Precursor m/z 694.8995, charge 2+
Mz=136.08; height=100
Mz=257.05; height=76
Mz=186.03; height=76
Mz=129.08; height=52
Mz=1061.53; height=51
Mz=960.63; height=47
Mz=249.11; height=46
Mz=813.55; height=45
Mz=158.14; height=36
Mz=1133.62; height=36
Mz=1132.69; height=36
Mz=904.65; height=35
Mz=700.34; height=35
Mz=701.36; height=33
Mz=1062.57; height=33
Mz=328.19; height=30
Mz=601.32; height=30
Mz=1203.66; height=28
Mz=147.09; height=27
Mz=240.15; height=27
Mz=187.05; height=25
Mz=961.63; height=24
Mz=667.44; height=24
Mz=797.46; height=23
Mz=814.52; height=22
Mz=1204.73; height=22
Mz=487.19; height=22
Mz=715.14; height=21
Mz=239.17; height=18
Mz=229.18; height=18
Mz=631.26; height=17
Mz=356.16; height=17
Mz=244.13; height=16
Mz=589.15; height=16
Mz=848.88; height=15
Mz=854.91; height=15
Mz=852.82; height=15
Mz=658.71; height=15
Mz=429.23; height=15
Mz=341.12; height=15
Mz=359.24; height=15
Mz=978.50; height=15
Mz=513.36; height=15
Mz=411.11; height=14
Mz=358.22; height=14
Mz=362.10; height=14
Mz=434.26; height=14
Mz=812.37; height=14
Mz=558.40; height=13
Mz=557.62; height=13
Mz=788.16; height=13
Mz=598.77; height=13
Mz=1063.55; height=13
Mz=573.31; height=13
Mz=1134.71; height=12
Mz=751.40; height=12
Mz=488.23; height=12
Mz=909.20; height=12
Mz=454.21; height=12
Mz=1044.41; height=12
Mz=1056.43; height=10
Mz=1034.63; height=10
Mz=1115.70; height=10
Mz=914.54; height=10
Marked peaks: 147.09 = y1 +K, 359.24 = y3 +LV, 487.19 = y5 +GA, 601.32 = y6 +N, 700.34 = y7 +V, 813.55 = y8 +I, 960.63 = y9 +F, 1061.53 = y10 +T, 1132.69 = y11 +A, 1203.66 = y12 +A, 186.03 = b2 +NA, 257.05 = b3 +A, 328.19 = b4 +A, 429.23 = b5 +T, 129.08 = y1-H2O, 341.12 = y3-H2O, 239.17 = b3-H2O, 240.15 = b3-NH3, 411.11 = b5-H2O, 158.14 = a2, 229.18 = a3 or y2-NH3, 1115.70 = y11-NH3 or a12, 814.52 = y8 13C, 961.63 = y9 13C, 1062.57 = y10 13C, 1204.73 = y12 13C
Proposed peptides:
1) NAAATFIVNGALVK	confident
PTMs: none
Chemical formula: C63H105N17O18
Calculated mass: 1387.7823 Da
Error: +1.5 ppm
Explained intensity: 53%
Observed mass: 1387.784 Da

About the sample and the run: The biological material was derived from Xenopus laevis. The sample: material: egg extract; extract: biotinylated H3.3 N-terminal tail peptide pull-down, streptavidin beads. Protease for the digest: trypsin. Mass spectrometer Orbitrap Fusion, fragmentation HCD. Low-resolution MS/MS; allow 0.5 m/z on fragment masses.